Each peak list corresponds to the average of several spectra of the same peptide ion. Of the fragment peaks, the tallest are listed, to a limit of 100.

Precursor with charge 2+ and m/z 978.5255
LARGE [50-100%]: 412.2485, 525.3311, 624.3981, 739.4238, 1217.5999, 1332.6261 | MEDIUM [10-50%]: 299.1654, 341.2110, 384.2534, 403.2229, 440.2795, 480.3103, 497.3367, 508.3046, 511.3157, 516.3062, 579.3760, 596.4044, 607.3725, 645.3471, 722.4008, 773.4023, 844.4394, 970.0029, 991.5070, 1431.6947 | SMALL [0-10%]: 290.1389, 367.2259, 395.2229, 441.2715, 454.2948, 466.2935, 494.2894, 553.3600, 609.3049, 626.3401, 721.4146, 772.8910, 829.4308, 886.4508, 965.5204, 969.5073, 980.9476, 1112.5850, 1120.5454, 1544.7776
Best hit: LANLLVDPEFAQEIIDR (confidence 0.99)
Modified residues: none; Chemical formula: C88H142N22O28; Theoretical neutral mass: 1955.0364 Da; Matched intensity: 89%; Cleavages seen: 14 of 16
Peak annotations: 290.1389 [y2]; 403.2229 [y3]; 516.3062 [y4]; 645.3471 [y5]; 773.4023 [y6]; 844.4394 [y7]; 991.5070 [y8]; 1120.5454 [y9]; 1217.5999 [y10]; 609.3049 [y10(2+)]; 1332.6261 [y11]; 1431.6947 [y12]; 1544.7776 [y13]; 772.8910 [y13(2+)]; 829.4308 [y14(2+)]; 886.4508 [y15(2+)]; 299.1654 [b3]; 412.2485 [b4]; 525.3311 [b5]; 624.3981 [b6]; 739.4238 [b7]; 965.5204 [b9]; 1112.5850 [b10]; 395.2229 [b4-NH3]; 508.3046 [b5-NH3]; 607.3725 [b6-NH3]; 721.4146 [b7-H2O]; 722.4008 [b7-NH3]; 384.2534 [a4]; 497.3367 [a5]; 596.4044 [a6]; 969.5073 [precursor-H2O(2+)]; 970.0029 [precursor-NH3(2+)]; 341.2110 [int. NLL]; 440.2795 [int. NLLV]

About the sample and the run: organism=Zea mays. Fragment ions were generated by CID.